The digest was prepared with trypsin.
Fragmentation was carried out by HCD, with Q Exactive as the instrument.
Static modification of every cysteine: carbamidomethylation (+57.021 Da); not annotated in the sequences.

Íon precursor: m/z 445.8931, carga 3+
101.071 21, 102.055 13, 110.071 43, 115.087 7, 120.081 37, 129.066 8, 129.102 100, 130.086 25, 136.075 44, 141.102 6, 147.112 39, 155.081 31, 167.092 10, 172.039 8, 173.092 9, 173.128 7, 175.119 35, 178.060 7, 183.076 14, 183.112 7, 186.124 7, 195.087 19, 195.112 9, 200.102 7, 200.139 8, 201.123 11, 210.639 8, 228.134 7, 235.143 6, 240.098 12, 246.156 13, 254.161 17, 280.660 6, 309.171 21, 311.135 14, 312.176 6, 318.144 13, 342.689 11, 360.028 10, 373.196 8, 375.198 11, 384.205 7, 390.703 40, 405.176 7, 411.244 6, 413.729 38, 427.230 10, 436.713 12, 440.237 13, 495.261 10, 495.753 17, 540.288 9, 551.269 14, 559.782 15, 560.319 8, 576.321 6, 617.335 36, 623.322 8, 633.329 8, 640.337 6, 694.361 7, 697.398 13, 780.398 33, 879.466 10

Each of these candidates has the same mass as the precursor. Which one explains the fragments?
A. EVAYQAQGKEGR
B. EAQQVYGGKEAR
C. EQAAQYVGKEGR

B

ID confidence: very high
Fragment assignments: 175.12 is y1 | 246.16 is y2 | 375.20 is y3 | 560.32 is y5 | 280.66 is y5++ | 617.34 is y6 | 309.17 is y6++ | 780.40 is y7 | 390.70 is y7++ | 879.47 is y8 | 440.24 is y8++ | 495.26 is y9-H2O++ | 495.75 is y9-NH3++ | 559.78 is y10-NH3++ | 183.08 is b2-H2O | 311.14 is b3-H2O | 102.06 is a1 | 173.09 is a2 | 427.23 is internal-AQQV | 101.07 is imm Q | 136.08 is imm Y